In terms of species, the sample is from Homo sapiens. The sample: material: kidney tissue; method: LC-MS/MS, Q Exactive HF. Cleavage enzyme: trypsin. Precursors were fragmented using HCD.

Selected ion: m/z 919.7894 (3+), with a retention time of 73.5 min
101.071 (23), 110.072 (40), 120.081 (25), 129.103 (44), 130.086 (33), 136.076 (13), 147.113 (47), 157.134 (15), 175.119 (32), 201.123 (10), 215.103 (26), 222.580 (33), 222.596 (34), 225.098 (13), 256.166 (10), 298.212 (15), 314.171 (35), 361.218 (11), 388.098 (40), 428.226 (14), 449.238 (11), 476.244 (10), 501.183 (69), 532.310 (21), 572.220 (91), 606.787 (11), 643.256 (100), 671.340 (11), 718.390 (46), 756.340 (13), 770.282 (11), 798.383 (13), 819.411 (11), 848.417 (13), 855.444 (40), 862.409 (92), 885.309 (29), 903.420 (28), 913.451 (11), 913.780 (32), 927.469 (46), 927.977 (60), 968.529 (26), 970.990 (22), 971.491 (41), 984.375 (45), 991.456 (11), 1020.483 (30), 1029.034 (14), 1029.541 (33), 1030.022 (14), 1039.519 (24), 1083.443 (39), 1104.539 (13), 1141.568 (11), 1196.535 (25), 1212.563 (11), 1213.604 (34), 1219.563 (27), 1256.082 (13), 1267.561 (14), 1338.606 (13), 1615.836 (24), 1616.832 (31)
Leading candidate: VDVYTTHSPAGTSVQNMLHWSQAVK picked at isotope +1 (good, 90%)
Chemical formula: C121H186N34O38S
Calculated mass: 2755.3388 Da
Protein: Lysosomal acid lipase/cholesteryl ester hydrolase (LIPA, P38571)
Taxon: Homo sapiens
Order not shown by the fragments: V1-D2, Y4-T6, P9-V14, N16-M17, S21-A23
Identified fragments: 927.977 [y17²⁺ iso1], 147.113 [y1], 927.469 [y17²⁺], 718.390 [y6], 129.103 [y1-H2O], 971.491 [y18²⁺ iso1], 110.072 [imm. H], 855.444 [y7], 314.171 [b3], 1213.604 [y10], 130.086 [y1-NH3], 913.780 [precursor-NH3³⁺], 903.420 [b8], 968.529 [y8], 215.103 [b2], 1039.519 [y19²⁺], 101.071 [imm. Q], 970.990 [y18²⁺], 532.310 [y5], 428.226 [y7²⁺], 136.076 [imm. Y], 798.383 [b7-H2O], 1256.082 [b23²⁺], 671.340 [y11²⁺], 913.451 [precursor-H2O³⁺]